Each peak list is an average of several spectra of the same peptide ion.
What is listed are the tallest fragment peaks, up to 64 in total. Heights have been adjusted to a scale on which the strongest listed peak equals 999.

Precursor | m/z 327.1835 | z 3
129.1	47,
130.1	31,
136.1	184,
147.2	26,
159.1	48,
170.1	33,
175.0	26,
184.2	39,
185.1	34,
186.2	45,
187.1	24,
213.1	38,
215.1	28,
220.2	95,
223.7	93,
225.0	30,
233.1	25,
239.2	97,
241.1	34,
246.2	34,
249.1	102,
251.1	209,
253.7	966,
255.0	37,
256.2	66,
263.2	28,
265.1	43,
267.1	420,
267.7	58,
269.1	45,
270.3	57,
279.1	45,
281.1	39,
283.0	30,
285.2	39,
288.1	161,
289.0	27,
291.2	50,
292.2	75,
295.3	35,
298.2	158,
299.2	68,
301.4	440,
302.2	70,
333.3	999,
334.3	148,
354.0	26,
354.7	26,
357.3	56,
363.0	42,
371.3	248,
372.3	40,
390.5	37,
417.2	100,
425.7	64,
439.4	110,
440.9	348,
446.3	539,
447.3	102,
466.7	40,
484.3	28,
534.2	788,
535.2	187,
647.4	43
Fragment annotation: {"imm Y": 136.1, "y1": 147.2, "imm W": 159.1, "y3 2+": 223.7, "b2-NH3": 239.2, "b2": 256.2, "y2": 333.3, "b3": 371.3, "b3 isotope": 372.3, "b6 2+": 417.2, "y6 2+": 440.9, "y3": 446.3, "y3 isotope": 447.3, "b4": 534.2, "b4 isotope": 535.2, "b5": 647.4}
Proposed sequence: VRDYLWK [confident, 99%]
Mods: none | Molecular formula: C47H70N12O11 | Matched intensity: 47% | Taxon: Escherichia coli | Order not fixed by the main ion series: none

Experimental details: The sample originates from Escherichia coli. Acquired with CID fragmentation. Fragment m/z values are accurate only to about 0.5.